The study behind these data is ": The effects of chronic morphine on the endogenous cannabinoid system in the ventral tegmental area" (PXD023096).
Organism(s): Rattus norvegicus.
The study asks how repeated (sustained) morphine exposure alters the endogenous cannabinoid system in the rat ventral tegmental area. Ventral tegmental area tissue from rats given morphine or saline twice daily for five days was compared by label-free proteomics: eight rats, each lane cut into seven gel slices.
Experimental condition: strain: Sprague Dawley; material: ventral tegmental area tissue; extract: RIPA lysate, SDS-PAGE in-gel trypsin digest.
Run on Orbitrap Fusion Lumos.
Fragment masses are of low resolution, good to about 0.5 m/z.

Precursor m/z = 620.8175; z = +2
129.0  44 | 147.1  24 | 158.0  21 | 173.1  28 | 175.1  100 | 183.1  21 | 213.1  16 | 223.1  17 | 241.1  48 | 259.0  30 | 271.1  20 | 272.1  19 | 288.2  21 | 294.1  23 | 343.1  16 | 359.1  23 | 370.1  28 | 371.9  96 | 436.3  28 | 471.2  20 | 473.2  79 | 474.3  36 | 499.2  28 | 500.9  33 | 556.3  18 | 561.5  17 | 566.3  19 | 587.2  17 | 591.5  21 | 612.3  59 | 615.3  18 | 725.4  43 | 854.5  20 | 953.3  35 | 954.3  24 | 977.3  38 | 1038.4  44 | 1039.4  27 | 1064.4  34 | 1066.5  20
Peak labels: 175.1 = y1 +R, 288.2 = y2 +I, 473.2 = y4 +GQ, 371.9 = y6^2+ +LR, 436.3 = y7^2+ +E, 500.9 = y8^2+ +E, 241.1 = b2 +(-17.03)-QE, 370.1 = b3 +E, 499.2 = b4 +E, 953.3 = b8, 1066.5 = b9 +I, 158.0 = y1-NH3, 271.1 = y2-NH3, 854.5 = y7-NH3, 556.3 = y9-H2O^2+, 223.1 = b2-H2O, 213.1 = a2, 471.2 = a4, 954.3 = b8 iso1
Peptide candidates: {"(-17.03)-QEEELRGQIR": 0.99}
Elemental formula: C51H85N17O19
Monoisotopic mass: 1239.6208 Da
Precursor mass error: -0.3 ppm
Cleavages seen: 6 of 9
Organism: Rattus norvegicus
Order not shown by the fragments: Q1-E2, L5-R6, G7-Q8